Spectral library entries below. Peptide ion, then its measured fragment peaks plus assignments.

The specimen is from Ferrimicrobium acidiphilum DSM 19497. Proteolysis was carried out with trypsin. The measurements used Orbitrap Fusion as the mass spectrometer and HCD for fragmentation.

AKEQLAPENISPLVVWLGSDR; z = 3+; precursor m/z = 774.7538
1. 159.091; 52 <immonium W>
2. 173.384; 163
3. 175.118; 64 <y1>
4. 183.149; 77 <int. PL-CO>
5. 200.140; 49 <b2>
6. 211.144; 105 <int. PL>
7. 310.213; 76 <int. PLV>
8. 341.145; 113 <int. PEN>
9. 409.279; 61 <int. PLVV>
10. 434.199; 470 <y4>
11. 454.233; 67 <int. PENI>
12. 491.253; 66 <b9++>
13. 491.754; 70 <b9++ 13C>
14. 496.313; 39
15. 505.839; 36
16. 534.299; 55
17. 541.260; 97 <int. PENIS>
18. 547.284; 254 <y5>
19. 547.797; 41 <b10++>
20. 570.325; 108 <b5>
21. 571.323; 186 <y10++>
22. 582.796; 50 <b11-NH3++>
23. 591.311; 80 <b11++>
24. 612.300; 57
25. 614.836; 43 <y11++>
26. 615.347; 43
27. 624.339; 44 <b6-NH3>
28. 634.761; 36
29. 641.362; 365 <b6>
30. 648.860; 37
31. 696.381; 71 <b13++>
32. 722.394; 45
33. 728.383; 31
34. 733.364; 573 <y6>
35. 738.409; 33 <b7>
36. 745.918; 53 <b14++>
37. 752.388; 52
38. 758.405; 82
39. 760.398; 41
40. 795.942; 41
41. 796.432; 33
42. 832.433; 578 <y7>
43. 841.960; 48
44. 850.470; 45
45. 867.464; 50 <b8>
46. 868.453; 50 <y16-NH3++>
47. 877.472; 51
48. 879.425; 45
49. 879.939; 47
50. 888.984; 69
51. 889.472; 45
52. 931.503; 396 <y8>
53. 964.482; 64 <b9-NH3>
54. 981.504; 284 <b9>
55. 1026.086; 80
56. 1044.584; 117 <y9>
57. 1094.582; 117 <b10>
58. 1141.637; 999 <y10>
59. 1164.606; 75
60. 1181.617; 246 <b11>
61. 1198.581; 42
62. 1228.671; 322 <y11>
63. 1391.724; 39
64. 1392.736; 43
Probability correct: 0.99

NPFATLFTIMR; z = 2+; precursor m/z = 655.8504
1. 118.829; 64
2. 120.081; 80 <immonium F>
3. 155.183; 86
4. 170.092; 87
5. 173.394; 999
6. 282.551; 93
7. 379.035; 107
8. 463.580; 119
9. 620.364; 142
10. 638.328; 101
11. 667.357; 291 <y5>
12. 679.463; 110
13. 780.446; 212 <y6>
14. 850.443; 114
15. 881.499; 390 <y7>
16. 952.527; 408 <y8>
17. 983.510; 152
18. 1099.597; 174 <y9>
Probability correct: 0.99